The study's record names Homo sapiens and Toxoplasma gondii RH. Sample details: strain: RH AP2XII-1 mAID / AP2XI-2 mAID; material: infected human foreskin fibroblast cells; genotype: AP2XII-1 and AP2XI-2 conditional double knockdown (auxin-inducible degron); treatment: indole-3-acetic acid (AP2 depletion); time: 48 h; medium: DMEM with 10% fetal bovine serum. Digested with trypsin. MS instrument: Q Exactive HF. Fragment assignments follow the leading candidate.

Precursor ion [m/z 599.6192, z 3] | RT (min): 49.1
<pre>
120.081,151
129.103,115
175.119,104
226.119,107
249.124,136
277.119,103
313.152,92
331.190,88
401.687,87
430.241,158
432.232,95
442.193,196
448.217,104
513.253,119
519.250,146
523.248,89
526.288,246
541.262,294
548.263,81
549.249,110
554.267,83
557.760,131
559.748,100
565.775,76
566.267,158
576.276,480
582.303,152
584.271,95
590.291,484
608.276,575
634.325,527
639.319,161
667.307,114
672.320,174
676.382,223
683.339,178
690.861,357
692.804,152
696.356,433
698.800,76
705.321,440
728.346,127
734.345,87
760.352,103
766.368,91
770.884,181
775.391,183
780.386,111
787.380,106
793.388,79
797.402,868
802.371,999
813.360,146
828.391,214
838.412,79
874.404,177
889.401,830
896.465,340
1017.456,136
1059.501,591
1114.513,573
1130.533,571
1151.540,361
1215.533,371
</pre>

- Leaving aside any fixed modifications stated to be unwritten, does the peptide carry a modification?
  No modifications to list.

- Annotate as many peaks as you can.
  y1 at 175.119 | y4 at 448.217 | y5 at 519.250 | y6 at 590.291 | y7 at 705.321 | y8 at 802.371 | y8^2+ at 401.687 | y9 at 889.401 | y10 at 1017.456 | y11 at 1114.513 | y11^2+ at 557.760 | b6 at 584.271 | b7 at 683.339 | b8 at 780.386 | y11-NH3^2+ at 549.249 | b6-H2O at 566.267 | internal PQS at 313.152 | internal PDTQ at 442.193 | internal PDTQV at 541.262

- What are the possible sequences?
  AAPDTQVPQSPDAASEGR
Match probability: 99%

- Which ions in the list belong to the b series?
  b6, b7 and b8.

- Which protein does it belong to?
  Ankyrin repeat containing protein / TPR domain-containing protein (BN1205_038240, B9Q0K8, Toxoplasma gondii), residues 370 to 387.

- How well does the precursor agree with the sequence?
  The calculated m/z comes out at 599.6185, for an error of +1.2 ppm.

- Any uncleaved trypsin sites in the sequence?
  None.